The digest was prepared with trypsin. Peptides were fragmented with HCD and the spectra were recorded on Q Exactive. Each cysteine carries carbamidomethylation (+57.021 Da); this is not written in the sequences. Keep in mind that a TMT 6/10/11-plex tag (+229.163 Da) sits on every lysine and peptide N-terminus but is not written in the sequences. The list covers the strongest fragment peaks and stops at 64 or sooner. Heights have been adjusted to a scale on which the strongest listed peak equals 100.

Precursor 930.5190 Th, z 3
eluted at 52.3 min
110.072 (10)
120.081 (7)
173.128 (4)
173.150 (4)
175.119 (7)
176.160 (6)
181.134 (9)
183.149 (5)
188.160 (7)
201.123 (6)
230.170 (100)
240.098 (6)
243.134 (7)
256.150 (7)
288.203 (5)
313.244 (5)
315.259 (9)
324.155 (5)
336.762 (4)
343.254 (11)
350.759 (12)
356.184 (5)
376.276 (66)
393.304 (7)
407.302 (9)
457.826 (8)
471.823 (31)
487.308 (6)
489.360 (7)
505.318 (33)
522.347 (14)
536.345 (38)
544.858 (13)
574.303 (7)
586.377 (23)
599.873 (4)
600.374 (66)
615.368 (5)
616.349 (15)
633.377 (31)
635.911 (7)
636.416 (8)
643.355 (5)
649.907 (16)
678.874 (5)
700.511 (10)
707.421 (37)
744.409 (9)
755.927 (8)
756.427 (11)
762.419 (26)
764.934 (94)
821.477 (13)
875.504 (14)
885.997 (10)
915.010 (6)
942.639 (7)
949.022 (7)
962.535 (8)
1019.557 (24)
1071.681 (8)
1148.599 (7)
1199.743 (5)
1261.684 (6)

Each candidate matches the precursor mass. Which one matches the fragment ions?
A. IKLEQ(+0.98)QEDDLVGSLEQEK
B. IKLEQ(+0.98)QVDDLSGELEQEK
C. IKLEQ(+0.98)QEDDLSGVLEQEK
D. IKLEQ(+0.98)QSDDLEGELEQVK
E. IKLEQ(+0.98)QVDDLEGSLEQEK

E - IKLEQ(+0.98)QVDDLEGSLEQEK. Count of matched b and y ions: 19 for A, 21 for B, 16 for C, 11 for D and 24 for E.

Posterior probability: 99%
Assigned peaks: 376.28 -> y1; 505.32 -> y2; 633.38 -> y3; 762.42 -> y4; 875.50 -> y5; 962.54 -> y6; 1019.56 -> y7; 1148.60 -> y8; 1261.68 -> y9; 343.25 -> b1; 700.51 -> b2; 350.76 -> b2^2+; 407.30 -> b3^2+; 942.64 -> b4; 471.82 -> b4^2+; 1071.68 -> b5; 536.35 -> b5^2+; 1199.74 -> b6; 600.37 -> b6^2+; 649.91 -> b7^2+; 707.42 -> b8^2+; 764.93 -> b9^2+; 821.48 -> b10^2+; 886.00 -> b11^2+; 487.31 -> y2-H2O; 615.37 -> y3-H2O; 616.35 -> y3-NH3; 744.41 -> y4-H2O; 755.93 -> b9-H2O^2+; 756.43 -> b9-NH3^2+; 949.02 -> b13-H2O^2+; 315.26 -> a1; 173.13 -> internal SL-CO; 201.12 -> internal SL; 243.13 -> internal LE; 230.17 -> tag ion